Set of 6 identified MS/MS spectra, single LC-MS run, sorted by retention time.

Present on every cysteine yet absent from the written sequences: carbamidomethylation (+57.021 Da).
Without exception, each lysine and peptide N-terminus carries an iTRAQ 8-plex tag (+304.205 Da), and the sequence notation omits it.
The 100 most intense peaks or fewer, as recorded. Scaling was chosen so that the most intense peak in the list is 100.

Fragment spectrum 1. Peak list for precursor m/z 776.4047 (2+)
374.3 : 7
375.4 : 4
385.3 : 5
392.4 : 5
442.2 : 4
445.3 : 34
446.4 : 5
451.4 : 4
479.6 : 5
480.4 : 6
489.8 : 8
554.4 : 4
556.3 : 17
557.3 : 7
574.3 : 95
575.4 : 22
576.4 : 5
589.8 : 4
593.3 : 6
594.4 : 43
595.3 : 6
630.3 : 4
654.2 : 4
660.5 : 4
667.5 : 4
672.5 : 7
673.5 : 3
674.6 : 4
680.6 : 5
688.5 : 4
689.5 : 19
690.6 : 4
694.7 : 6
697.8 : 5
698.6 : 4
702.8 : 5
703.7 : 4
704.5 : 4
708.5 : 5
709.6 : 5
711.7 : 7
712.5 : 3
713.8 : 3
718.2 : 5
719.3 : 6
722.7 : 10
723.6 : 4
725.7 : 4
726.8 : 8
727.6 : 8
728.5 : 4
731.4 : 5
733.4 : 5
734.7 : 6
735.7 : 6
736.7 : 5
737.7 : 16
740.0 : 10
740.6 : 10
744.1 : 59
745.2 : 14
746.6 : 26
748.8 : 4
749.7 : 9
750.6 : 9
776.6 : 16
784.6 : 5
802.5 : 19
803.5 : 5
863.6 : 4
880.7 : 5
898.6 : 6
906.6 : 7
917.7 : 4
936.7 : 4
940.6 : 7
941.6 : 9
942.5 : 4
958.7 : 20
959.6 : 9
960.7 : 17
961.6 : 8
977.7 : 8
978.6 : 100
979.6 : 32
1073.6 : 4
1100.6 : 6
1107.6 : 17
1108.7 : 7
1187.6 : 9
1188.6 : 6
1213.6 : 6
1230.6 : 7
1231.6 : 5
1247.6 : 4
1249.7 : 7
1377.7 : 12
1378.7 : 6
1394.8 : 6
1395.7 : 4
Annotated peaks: 374.3 y3 +AQR, 445.3 y4 +A, 574.3 y5 +E, 802.5 y7 +LD, 958.7 y8 +R, 1073.6 y9 +D, 392.4 b1 +S, 594.4 b3 +SD, 750.6 b4 +R, 863.6 b5 +L, 978.6 b6 +D, 489.8 b6^2+, 1107.6 b7 +E, 1249.7 b9 +AA, 1377.7 b10 +Q, 556.3 y5-H2O, 784.6 y7-H2O, 940.6 y8-H2O, 941.6 y8-NH3, 733.4 b4-NH3, 960.7 b6-H2O, 451.4 a2, 689.5 y6 or b10^2+, 446.4 y4 isotope, 575.4 y5 isotope, 595.3 b3 isotope, 803.5 y7 isotope, 942.5 y8-NH3 isotope, 959.6 y8 isotope, 961.6 b6-H2O isotope, 979.6 b6 isotope, 1108.7 b7 isotope, 1378.7 b10 isotope
Rank 1: SSDRLDEAAQR (99%)
Molecular formula: C55[13C]7H106N21[15N]O24; Calculated mass: 1550.7956 Da; Error: -0.5 ppm; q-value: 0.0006

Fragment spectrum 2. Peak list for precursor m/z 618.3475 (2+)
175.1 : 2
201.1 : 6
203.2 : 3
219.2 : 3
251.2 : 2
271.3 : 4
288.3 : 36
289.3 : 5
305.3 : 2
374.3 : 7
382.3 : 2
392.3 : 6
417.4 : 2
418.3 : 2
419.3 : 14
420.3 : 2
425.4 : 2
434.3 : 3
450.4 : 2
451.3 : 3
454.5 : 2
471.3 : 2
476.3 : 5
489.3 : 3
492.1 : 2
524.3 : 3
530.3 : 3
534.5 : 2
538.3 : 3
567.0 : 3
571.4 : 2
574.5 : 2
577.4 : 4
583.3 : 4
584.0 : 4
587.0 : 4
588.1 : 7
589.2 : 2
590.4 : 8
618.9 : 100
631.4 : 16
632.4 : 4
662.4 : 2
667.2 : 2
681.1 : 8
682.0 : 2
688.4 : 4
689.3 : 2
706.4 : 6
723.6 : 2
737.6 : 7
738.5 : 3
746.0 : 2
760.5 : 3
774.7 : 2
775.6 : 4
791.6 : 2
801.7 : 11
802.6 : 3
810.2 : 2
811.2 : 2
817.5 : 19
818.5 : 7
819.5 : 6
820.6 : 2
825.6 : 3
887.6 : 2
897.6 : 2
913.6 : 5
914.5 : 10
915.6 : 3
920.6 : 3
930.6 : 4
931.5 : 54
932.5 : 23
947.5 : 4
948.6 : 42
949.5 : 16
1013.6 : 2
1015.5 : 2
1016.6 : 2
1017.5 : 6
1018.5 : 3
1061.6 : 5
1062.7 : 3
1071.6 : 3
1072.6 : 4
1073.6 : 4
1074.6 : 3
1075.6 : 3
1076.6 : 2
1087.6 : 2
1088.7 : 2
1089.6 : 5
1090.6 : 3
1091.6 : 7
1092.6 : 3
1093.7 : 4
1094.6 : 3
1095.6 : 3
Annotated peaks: 288.3 y2 +LR, 417.4 y3 +E, 530.3 y4 +I, 631.4 y5 +T, 760.5 y6 +E, 817.5 y7 +G, 419.3 b1 +N, 476.3 b2 +G, 706.4 b4 +ET, 948.6 b6 +IE, 1061.6 b7 +L, 271.3 y2-NH3, 688.4 b4-H2O, 930.6 b6-H2O, 931.5 b6-NH3, 577.4 a3, 920.6 a6, 420.3 b1 isotope, 632.4 y5 isotope, 818.5 y7 isotope, 932.5 b6-NH3 isotope, 949.5 b6 isotope, 1062.7 b7 isotope
Rank 1: NGETIELR (95%)
Molecular formula: C45[13C]7H90N15[15N]O18; Calculated mass: 1234.6824 Da; Error: -1.6 ppm; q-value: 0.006

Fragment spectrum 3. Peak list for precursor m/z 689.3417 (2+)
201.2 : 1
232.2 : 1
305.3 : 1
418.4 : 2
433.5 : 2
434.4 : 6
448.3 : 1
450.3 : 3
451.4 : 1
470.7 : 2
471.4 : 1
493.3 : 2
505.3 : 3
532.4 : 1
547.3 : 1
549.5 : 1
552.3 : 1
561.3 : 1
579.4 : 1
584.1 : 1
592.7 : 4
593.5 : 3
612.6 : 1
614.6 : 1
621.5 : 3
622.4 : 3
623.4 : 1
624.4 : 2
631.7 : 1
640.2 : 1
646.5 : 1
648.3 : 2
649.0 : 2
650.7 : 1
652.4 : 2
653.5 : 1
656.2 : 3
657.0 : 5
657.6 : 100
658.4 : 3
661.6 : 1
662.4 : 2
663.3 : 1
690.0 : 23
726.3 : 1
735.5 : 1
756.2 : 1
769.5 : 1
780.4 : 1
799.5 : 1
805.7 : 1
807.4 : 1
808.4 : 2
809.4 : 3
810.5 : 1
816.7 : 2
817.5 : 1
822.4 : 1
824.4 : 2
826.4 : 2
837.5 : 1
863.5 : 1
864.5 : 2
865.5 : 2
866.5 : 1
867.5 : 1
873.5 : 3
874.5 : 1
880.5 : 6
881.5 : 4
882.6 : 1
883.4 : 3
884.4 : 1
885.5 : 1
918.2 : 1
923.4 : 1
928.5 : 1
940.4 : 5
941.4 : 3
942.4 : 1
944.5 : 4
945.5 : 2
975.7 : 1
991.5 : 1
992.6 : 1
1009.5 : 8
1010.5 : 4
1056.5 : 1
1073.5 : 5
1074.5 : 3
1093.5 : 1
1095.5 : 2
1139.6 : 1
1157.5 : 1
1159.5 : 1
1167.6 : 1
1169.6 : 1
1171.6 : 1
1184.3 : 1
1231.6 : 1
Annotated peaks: 450.3 y3 +QFR, 873.5 y6 +FM(+15.99)E, 944.5 y7 +A, 434.4 b1 +E, 505.3 b2 +A, 652.4 b3 +F, 451.4 y3 isotope, 653.5 b3 isotope, 874.5 y6 isotope, 945.5 y7 isotope
Rank 1: EAFM(+15.99)EQFR (90%)
Molecular formula: C54[13C]7H92N15[15N]O18S; Calculated mass: 1376.6701 Da; Error: -0.9 ppm; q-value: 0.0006

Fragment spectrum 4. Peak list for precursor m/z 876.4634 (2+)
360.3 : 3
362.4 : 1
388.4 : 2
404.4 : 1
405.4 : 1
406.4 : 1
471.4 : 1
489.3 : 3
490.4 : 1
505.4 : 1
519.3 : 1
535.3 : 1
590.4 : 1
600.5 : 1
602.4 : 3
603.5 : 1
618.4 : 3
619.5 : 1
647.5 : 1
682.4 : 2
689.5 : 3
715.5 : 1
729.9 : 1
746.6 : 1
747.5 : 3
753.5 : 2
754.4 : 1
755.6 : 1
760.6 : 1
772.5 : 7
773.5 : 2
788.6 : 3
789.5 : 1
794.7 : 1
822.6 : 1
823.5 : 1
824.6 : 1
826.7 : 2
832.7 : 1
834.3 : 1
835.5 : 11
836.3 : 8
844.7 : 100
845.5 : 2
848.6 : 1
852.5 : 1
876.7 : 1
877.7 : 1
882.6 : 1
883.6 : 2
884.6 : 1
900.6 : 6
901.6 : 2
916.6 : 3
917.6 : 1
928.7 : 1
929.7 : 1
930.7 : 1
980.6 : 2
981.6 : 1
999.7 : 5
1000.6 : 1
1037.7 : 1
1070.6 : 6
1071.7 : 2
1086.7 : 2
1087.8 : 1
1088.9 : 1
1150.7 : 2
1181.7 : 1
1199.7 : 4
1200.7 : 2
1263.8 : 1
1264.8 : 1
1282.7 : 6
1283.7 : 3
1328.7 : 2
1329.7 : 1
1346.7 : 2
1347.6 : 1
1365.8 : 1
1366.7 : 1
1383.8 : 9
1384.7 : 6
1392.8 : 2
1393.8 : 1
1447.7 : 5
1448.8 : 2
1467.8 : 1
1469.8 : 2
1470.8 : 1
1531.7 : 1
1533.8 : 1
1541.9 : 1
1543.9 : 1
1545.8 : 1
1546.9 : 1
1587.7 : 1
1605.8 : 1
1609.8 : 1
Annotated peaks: 360.3 y3 +QGR, 489.3 y4 +E, 602.4 y5 +L, 772.5 y7 +GL, 900.6 y8 +Q, 999.7 y9 +V, 1070.6 y10 +A, 1199.7 y11 +E, 753.5 b4, 980.6 b6 +VQ, 883.6 y8-NH3, 1328.7 y12-H2O, 835.5 b5-NH3, 490.4 y4 isotope, 603.5 y5 isotope, 754.4 b4 isotope, 773.5 y7 isotope, 884.6 y8-NH3 isotope, 901.6 y8 isotope, 1000.6 y9 isotope, 1071.7 y10 isotope, 1200.7 y11 isotope
Rank 1: TM(+15.99)EAVQGLLEQGR (99%)
Molecular formula: C66[13C]7H126N21[15N]O25S; Calculated mass: 1750.9190 Da; Error: -3.9 ppm; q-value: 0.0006

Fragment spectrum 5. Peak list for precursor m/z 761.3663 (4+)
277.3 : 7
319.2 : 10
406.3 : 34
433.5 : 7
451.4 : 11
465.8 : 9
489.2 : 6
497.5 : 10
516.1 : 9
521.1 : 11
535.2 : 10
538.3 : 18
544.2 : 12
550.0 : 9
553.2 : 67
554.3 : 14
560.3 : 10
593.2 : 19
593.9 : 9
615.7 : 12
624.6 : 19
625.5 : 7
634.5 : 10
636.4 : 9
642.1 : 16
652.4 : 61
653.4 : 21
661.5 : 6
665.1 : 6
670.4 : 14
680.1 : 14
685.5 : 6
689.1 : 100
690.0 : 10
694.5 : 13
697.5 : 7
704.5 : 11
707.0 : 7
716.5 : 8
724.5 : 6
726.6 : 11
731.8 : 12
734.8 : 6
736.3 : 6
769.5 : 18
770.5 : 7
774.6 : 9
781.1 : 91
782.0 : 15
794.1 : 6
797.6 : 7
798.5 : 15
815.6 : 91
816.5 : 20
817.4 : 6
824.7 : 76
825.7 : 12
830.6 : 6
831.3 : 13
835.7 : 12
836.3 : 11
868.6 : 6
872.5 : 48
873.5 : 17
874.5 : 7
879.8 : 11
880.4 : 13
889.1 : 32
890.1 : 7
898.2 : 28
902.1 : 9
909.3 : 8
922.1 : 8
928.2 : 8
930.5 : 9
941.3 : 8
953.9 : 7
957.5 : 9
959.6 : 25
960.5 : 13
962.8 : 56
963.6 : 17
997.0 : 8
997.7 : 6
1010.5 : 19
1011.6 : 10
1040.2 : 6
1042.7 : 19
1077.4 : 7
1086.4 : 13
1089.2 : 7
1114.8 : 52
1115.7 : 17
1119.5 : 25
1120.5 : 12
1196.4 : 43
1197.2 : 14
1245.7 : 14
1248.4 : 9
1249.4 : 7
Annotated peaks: 319.2 y3 +GSR, 406.3 y4 +S, 553.2 y5 +M(+15.99), 277.3 y5^2+, 652.4 y6 +V, 872.5 y8 +GY, 959.6 y9 +S, 1119.5 y10 +C, 624.6 b9^2+, 689.1 b10^2+ +E, 781.1 b12^2+ +IA, 824.7 b13^2+ +S, 898.2 b14^2+ +F, 962.8 b15^2+ +E, 1042.7 b16^2+ +C, 1086.4 b17^2+ +S, 1114.8 b18^2+ +G, 1196.4 b19^2+ +Y, 1245.7 b20^2+ +V, 889.1 b14-H2O^2+, 560.3 y10^2+ or b8^2+, 815.6 b13-H2O^2+ or y7, 554.3 y5 isotope, 653.4 y6 isotope, 873.5 y8 isotope, 960.5 y9 isotope, 1120.5 y10 isotope
Rank 1: RGEIGLTSEEIASFECSGYVM(+15.99)SGSR (99%)
Molecular formula: C120[13C]7H204N35[15N]O46S2; Calculated mass: 3041.4377 Da; Error: -0.5 ppm; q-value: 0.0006

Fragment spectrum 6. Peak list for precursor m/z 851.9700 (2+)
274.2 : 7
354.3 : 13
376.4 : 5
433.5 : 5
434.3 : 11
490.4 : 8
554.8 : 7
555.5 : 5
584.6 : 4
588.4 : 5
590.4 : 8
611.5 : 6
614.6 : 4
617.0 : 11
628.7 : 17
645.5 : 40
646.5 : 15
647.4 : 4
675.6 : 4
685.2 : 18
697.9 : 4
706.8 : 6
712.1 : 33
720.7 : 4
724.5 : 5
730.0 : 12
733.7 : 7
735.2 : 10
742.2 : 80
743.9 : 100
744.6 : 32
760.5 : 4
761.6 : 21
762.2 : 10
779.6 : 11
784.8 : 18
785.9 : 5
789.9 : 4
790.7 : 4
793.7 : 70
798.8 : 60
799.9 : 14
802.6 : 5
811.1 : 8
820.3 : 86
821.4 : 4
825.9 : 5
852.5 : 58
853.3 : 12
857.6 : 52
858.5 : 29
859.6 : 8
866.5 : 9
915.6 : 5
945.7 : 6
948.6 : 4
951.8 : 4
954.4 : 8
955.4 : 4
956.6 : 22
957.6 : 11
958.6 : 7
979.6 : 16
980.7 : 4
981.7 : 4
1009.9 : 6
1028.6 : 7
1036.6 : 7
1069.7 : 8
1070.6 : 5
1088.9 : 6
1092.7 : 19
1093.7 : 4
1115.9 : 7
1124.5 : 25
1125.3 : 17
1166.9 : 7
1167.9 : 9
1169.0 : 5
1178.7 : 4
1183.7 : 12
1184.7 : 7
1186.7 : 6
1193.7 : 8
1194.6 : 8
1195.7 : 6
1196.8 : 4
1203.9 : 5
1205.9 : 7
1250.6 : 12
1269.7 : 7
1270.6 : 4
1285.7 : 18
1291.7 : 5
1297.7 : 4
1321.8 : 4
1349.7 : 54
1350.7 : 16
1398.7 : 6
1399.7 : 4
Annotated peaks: 354.3 y3 +HVV, 611.5 y6 +TGV, 724.5 y7 +L, 1269.7 y12, 434.3 b1 +E, 590.4 b3 +GV, 866.5 b5 +M(+15.99)E, 979.6 b6 +L, 1092.7 b7 +L, 1193.7 b8 +T, 1250.6 b9 +G, 1349.7 b10 +V, 743.9 b11^2+ +H, 793.7 b12^2+ +V, 948.6 y9-H2O, 980.7 b6 isotope, 1093.7 b7 isotope, 1270.6 y12 isotope, 1350.7 b10 isotope
Rank 1: EGVM(+15.99)ELLTGVHVV (99%)
Molecular formula: C68[13C]7H127N18[15N]O23S; Calculated mass: 1701.9278 Da; Error: -1.4 ppm; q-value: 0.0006

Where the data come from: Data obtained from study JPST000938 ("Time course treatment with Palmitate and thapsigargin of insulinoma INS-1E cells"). The sample originates from Rattus rattus. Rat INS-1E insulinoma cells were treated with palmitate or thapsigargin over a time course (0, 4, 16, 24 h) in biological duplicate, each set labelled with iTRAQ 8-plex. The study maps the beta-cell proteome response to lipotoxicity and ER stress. Experimental condition: material: INS-1E insulinoma cells; strain: INS-1E. The proteins were cleaved with trypsin. Note that the data were acquired on LTQ Orbitrap Velos with CID fragmentation. Fragment tolerance: 0.5 m/z.